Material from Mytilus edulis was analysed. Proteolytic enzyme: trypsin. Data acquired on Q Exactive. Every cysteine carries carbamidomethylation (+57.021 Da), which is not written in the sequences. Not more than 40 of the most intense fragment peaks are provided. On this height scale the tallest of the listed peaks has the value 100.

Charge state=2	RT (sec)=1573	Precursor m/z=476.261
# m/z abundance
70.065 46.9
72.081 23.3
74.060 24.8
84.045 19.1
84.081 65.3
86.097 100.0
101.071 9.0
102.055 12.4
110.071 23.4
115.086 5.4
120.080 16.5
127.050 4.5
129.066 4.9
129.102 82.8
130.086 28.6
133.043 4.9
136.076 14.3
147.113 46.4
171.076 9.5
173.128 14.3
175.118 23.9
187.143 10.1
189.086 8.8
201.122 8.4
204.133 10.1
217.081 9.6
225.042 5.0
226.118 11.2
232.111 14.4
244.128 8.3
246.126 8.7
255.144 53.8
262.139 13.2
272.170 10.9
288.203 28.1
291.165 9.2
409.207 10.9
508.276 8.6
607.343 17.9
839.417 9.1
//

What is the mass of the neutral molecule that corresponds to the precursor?
950.507 Da, found by subtracting 1.00728 from the m/z and multiplying the difference by 2.

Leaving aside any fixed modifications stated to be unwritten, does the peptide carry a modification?
No reportable modification.

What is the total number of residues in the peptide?
8 residues.

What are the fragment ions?
147.113: y1, 262.139: y2, 409.207: y3, 508.276: y4, 607.343: y5, 217.081: b2, 129.102: y1-H2O, 130.086: y1-NH3, 244.128: y2-H2O, 246.126: y4-NH3++, 74.060: a1, 189.086: a2, 72.081: V immonium, 84.081: K-NH3 immonium, 120.080: F immonium

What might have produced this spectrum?
TDKVVFDK
Confidence: 99%

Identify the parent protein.
NAD(P)H oxidase (H2O2-forming) (MEDL_7909, A0A8S3QDP3), residues 705 to 712.

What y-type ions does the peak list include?
y1, y2, y3, y4 and y5.

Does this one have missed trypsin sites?
Yes, 1: after K3.